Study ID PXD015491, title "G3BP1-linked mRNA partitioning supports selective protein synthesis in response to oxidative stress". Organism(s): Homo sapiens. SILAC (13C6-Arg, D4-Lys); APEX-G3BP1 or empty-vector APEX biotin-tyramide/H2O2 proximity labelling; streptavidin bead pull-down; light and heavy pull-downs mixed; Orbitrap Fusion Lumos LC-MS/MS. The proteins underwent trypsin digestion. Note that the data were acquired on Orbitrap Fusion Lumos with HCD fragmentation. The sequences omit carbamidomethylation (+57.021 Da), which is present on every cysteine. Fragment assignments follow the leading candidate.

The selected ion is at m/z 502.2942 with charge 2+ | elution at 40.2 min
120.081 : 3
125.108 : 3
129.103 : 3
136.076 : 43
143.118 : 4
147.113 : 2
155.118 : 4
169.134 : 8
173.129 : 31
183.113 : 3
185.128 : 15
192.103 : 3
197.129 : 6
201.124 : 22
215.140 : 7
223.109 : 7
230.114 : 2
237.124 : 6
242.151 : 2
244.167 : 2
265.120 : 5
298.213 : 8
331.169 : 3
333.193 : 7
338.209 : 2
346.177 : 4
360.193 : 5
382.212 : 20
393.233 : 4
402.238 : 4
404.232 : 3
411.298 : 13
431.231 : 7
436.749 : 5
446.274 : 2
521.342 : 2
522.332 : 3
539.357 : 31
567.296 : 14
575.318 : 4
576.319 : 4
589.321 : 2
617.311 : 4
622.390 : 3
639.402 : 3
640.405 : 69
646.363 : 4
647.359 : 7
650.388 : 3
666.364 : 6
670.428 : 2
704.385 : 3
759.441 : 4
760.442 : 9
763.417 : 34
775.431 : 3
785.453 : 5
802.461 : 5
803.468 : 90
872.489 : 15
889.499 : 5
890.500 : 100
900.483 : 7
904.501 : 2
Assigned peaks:
  185.128 y(1)
  298.213 y(2)
  411.298 y(3)
  539.357 y(4)
  640.405 y(5)
  803.468 y(6)
  402.238 y(6)²⁺
  890.500 y(7)
  201.124 b(2)
  521.342 y(4)-H2O
  522.332 y(4)-NH3
  622.390 y(5)-H2O
  785.453 y(6)-H2O
  393.233 y(6)-H2O²⁺
  872.489 y(7)-H2O
  436.749 y(7)-H2O²⁺
  183.113 b(2)-H2O
  346.177 b(3)-H2O
  173.129 a(2)
  230.114 int(TQ)
  237.124 int(YT-CO)
  242.151 int(QL)
  265.120 int(YT)
  136.076 Y immonium
Peptide call: LSYTQLLR[Label:13C(6)15N(4)]
Probability correct: 0.99
PTMs: a heavy SILAC label on R8
Molecular formula: C39[13C]6H76N8[15N]4O13
Calculated monoisotopic mass: 1002.5737 Da
Mass error: +0.1 ppm
Cleavages seen: 7 of 7
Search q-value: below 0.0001
From protein: Plectin (PLEC, Q15149)
Protein's organism: Homo sapiens
Residues whose order the peaks leave open: none